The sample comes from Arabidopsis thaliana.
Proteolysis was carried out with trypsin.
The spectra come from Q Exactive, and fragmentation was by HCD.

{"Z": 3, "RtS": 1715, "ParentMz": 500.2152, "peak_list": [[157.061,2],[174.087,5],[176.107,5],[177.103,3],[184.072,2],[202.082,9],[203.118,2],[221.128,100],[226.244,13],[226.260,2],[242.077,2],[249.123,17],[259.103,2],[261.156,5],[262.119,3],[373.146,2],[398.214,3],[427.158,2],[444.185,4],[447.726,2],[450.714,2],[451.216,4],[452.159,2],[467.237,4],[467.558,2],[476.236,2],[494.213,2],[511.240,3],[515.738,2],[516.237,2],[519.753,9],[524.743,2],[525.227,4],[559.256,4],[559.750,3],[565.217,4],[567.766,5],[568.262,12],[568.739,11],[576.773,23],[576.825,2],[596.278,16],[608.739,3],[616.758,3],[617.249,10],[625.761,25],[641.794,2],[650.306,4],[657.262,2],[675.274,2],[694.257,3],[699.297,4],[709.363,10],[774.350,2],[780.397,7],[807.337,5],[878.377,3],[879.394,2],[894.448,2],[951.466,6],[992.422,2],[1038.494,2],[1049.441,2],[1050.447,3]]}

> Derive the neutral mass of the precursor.
It is 1497.624 Da, since (m/z − 1.00728) × 3 gives that value.

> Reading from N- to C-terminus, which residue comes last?
Lysine, i.e. K.

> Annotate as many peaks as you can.
261.156: y2; 398.214: y3; 565.217: y4; 694.257: y5; 807.337: y6; 878.377: y7; 992.422: y8; 1049.441: y9; 525.227: y9++; 568.739: y10++; 625.761: y11++; 699.297: y12++; 249.123: b2; 467.237: y4-H3PO4; 596.278: y5-H3PO4; 709.363: y6-H3PO4; 780.397: y7-H3PO4; 894.448: y8-H3PO4; 447.726: y8-H3PO4++; 951.466: y9-H3PO4; 476.236: y9-H3PO4++; 1038.494: y10-H3PO4; 519.753: y10-H3PO4++; 576.773: y11-H3PO4++; 616.758: y11-H2O++; 617.249: y11-NH3++; 650.306: y12-H3PO4++; 675.274: b7-NH3; 221.128: a2; 467.558: precursor-H3PO4+++; 494.213: precursor-H2O+++; 174.087: internal NS-CO; 184.072: internal NS-H2O; 202.082: internal NS; 259.103: internal NSG; 262.119: internal FN; 373.146: internal NSGN

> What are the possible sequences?
TFNSGNALES[Phospho]HNK
Confidence: 0.99
Competing matches: none close

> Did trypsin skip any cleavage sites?
No, none.